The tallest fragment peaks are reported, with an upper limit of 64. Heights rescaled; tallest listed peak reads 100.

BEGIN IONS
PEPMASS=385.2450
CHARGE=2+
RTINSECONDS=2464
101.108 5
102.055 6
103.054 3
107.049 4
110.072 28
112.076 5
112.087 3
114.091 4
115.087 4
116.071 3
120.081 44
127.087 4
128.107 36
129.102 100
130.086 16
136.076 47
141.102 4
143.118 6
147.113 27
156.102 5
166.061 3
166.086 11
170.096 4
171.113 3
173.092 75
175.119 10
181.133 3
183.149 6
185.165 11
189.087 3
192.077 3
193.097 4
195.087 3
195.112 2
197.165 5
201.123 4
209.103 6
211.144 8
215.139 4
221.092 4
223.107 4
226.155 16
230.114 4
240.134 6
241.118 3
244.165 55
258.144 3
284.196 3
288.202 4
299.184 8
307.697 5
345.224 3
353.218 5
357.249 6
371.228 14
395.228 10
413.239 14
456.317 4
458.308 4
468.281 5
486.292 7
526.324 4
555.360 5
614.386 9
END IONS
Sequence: AVEIIPK (0.30) or LVAELPK (0.30) or other (0.40)
Different peptides fit this precursor.
Neutral mass: 768.475 Da
Peak identities for the first candidate:
101.108,K immonium
102.055,E immonium
129.102,y1-H2O
130.086,y1-NH3
143.118,a2
147.113,y1
171.113,b2
226.155,y2-H2O
244.165,y2
357.249,y3
395.228,b4-H2O
413.239,b4
526.324,b5

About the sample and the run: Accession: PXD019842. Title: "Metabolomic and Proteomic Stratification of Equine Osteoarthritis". The origin of the sample is Equus caballus. Experimental condition: material: synovial fluid; extract: ProteoMiner depleted. The enzyme used for digestion was trypsin. Instrument for these spectra: Q Exactive.